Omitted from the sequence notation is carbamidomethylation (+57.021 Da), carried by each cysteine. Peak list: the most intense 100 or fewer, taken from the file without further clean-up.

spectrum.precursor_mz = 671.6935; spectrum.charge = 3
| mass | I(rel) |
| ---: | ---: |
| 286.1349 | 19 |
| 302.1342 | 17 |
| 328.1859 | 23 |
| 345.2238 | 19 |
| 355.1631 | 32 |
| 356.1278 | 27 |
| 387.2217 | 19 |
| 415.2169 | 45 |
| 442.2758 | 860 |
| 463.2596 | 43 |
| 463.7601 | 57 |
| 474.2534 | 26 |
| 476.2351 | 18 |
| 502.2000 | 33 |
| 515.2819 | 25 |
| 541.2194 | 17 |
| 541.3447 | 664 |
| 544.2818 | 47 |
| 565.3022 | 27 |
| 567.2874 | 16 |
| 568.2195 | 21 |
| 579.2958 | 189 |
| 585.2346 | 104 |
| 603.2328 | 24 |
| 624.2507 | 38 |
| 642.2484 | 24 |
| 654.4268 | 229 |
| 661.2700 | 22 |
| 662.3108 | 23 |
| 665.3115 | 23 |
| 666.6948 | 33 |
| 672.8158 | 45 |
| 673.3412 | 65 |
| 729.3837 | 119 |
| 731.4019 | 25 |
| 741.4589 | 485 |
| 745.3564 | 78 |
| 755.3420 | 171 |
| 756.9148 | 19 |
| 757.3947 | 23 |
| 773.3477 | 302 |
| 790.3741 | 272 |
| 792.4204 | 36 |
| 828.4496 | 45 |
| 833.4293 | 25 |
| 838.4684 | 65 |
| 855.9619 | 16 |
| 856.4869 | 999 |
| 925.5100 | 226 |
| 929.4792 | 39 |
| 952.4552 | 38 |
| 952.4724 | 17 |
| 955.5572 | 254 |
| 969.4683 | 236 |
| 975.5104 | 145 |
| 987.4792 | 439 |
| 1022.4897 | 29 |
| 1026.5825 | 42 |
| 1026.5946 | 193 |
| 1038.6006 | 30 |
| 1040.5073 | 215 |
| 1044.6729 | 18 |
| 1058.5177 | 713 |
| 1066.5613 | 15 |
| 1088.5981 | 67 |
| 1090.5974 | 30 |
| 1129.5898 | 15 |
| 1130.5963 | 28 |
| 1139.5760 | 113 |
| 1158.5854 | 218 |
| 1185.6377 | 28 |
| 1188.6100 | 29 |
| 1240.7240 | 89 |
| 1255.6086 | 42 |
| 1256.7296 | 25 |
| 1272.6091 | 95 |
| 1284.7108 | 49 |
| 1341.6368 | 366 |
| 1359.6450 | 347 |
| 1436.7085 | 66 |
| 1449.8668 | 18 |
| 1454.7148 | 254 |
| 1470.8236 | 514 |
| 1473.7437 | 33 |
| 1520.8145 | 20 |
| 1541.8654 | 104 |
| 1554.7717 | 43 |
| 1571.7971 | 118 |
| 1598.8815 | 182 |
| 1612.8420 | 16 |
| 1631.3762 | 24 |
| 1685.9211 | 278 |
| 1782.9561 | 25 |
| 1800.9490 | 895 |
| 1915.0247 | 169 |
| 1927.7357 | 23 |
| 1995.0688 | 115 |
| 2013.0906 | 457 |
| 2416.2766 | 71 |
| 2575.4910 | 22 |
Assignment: EPM[Oxidation]QTGIK[hydroxyisobutyryl]AVDSLVPIGR
Estimated probability: 70%
Lower-ranked matches: EPM[Oxidation]QTGLK[hydroxyisobutyryl]AVDSLVPIGR (prob. 20%)
I/L variants: identical fragment masses.
Peak assignments for the leading candidate: 302.1342 -> internal-VDS; 345.2238 -> y3+; 356.1278 -> b3-H2O+; 415.2169 -> internal-VDSL; 442.2758 -> y4+; 502.2000 -> b4+; 541.3447 -> y5+; 579.2958 -> b10++; 585.2346 -> b5-H2O+; 642.2484 -> b6-H2O+; 654.4268 -> y6+; 741.4589 -> y7+; 745.3564 -> a7+; 755.3420 -> b7-H2O+; 773.3477 -> b7+; 838.4684 -> y8-H2O+; 856.4869 -> y8+; 955.5572 -> y9+; 969.4683 -> b8-H2O+; 987.4792 -> b8+; 1026.5946 -> y10+; 1040.5073 -> b9-H2O+; 1058.5177 -> b9+; 1139.5760 -> b10-H2O+; 1240.7240 -> y11+; 1272.6091 -> b11+; 1341.6368 -> b12-H2O+; 1359.6450 -> b12+; 1454.7148 -> b13-H2O+; 1554.7717 -> b14-NH3+; 1571.7971 -> b14+

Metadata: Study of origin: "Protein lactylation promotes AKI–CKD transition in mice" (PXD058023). Organism of origin: Mus musculus. Sample conditions: material: kidney. The proteins had been digested by trypsin. Which instrument? timsTOF Pro. The peak lists were processed by MaxQuant, which moves fragments of known charge to their 1+ m/z.